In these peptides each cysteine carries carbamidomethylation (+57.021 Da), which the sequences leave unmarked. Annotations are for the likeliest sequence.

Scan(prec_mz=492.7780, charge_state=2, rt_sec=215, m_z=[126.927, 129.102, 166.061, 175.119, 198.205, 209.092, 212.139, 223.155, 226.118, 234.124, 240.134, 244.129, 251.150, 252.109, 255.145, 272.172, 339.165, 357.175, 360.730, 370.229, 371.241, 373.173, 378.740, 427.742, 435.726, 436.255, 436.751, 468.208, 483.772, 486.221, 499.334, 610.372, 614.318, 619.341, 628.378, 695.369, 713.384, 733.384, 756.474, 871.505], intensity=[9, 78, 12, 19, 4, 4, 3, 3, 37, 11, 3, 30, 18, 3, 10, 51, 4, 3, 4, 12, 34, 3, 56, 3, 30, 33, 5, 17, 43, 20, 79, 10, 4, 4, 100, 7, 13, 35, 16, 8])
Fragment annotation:
175.119: y1
272.172: y2
371.241: y3
499.334: y4
628.378: y5
756.474: y6
378.740: y6++
871.505: y7
436.255: y7++
357.175: b3
486.221: b4
614.318: b5
713.384: b6
255.145: y2-NH3
610.372: y5-H2O
370.229: y6-NH3++
427.742: y7-NH3++
339.165: b3-H2O
468.208: b4-H2O
695.369: b6-H2O
483.772: parent-H2O++
244.129: internal DK
373.173: internal DKE
Rank 1: (+42.01)-ADKEKVPR 0.99
Molecular formula: C42H73N13O14
Matched intensity: 69%
Bonds covered: 7 of 7
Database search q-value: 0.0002
Organism: Stylophora pistillata
Measured neutral mass: 983.541 Da

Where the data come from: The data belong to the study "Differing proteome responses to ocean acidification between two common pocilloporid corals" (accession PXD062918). The sample is from Stylophora pistillata. The sample: material: whole body tissue; treatment: seawater pCO2 ~940 ppm; time: 62 days; medium: seawater at 28 C; method: Q Exactive HF, label-free. Digestion of the proteins employed trypsin. These are HCD spectra.